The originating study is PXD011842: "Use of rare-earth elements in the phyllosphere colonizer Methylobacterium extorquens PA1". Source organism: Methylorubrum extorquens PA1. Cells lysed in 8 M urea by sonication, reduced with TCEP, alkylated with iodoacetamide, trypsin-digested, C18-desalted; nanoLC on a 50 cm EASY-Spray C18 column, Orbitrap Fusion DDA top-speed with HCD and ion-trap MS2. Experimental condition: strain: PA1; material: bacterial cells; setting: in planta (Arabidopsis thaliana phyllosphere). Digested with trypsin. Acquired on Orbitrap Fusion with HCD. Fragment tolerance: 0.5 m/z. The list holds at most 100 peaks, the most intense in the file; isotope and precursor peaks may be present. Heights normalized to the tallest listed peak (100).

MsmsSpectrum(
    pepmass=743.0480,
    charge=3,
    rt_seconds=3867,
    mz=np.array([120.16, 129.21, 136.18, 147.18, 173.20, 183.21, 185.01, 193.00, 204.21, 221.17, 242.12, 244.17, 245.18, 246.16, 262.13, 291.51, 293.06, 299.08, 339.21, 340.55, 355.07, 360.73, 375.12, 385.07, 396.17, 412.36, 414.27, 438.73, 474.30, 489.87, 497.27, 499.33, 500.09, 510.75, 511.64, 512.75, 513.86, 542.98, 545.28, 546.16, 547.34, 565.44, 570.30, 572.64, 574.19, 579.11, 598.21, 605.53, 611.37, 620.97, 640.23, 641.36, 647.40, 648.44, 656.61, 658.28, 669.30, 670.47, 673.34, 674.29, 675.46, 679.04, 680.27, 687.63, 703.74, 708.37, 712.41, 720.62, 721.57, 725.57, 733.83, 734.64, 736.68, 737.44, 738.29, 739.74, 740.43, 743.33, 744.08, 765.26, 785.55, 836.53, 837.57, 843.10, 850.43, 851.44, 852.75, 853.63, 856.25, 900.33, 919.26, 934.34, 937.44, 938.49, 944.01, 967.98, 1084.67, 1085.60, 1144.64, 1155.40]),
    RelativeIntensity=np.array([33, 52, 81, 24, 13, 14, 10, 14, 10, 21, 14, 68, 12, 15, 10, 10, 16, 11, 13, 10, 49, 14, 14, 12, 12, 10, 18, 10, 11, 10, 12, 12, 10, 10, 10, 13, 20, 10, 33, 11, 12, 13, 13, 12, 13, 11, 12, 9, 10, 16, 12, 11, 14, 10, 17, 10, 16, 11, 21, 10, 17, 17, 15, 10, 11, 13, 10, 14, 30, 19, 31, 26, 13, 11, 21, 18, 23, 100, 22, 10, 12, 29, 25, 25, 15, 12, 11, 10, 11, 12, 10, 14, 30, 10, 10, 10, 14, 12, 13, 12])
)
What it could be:
- GTKPLPGSLYEFTYQATEPK - 0.99
Modified residues: none | Mass error: +0.6 ppm | Cleavages seen: 8 of 19 | Measured neutral mass: 2226.122 Da | Order not shown by the fragments: G1-L5, P6-F12, T17-E18
Fragment annotation:
- 120.16: immonium F
- 136.18: immonium Y
- 147.18: y1
- 244.17: y2
- 474.30: y4
- 497.27: b5
- 545.28: y5
- 546.16: y5 isotope
- 673.34: y6
- 674.29: y6 isotope
- 836.53: y7
- 937.44: y8
- 938.49: y8 isotope